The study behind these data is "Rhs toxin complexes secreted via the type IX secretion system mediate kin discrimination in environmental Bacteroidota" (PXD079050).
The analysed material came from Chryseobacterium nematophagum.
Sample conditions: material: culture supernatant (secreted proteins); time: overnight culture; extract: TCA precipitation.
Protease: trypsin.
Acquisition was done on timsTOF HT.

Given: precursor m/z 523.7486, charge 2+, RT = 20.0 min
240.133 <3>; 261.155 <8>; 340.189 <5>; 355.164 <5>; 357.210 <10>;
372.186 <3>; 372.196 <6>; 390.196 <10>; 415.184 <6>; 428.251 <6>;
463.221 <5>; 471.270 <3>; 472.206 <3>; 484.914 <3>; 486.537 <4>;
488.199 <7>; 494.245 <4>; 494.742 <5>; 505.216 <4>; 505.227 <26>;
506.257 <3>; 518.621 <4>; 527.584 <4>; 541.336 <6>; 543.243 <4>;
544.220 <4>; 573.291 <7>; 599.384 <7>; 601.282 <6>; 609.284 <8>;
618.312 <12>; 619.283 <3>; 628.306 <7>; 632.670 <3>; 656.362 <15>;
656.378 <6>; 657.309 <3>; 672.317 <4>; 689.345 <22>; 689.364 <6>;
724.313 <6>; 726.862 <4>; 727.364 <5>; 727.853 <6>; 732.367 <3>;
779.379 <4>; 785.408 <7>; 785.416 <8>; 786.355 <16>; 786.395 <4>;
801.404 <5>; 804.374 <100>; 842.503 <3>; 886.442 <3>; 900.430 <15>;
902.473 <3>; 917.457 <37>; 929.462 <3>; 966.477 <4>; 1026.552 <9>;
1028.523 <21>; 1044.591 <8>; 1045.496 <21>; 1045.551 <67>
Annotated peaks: y2 = 261.155 | y3 = 390.196 | y5 = 618.312 | y7 = 804.374 | y8 = 917.457 | b5 = 544.220 | b6 = 657.309 | b7 = 786.355 | y3-H2O = 372.186 | y5-NH3 = 601.282 | y8-NH3 = 900.430 | internal LGED = 415.184 | internal DLEN = 472.206
Peptide candidates:
- ELGEDLENK (0.90)
Mods: none
Molecular formula: C43H71N11O19
Precursor error: -9.7 ppm
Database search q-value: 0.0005
Source protein: 6-carboxy-5,6,7,8-tetrahydropterin synthase (queD, A0A3M7L8U2)
Species: Chryseobacterium nematophagum
Neutral mass: 1045.483 Da
Residues the ladder does not order: G3-E4, N8-K9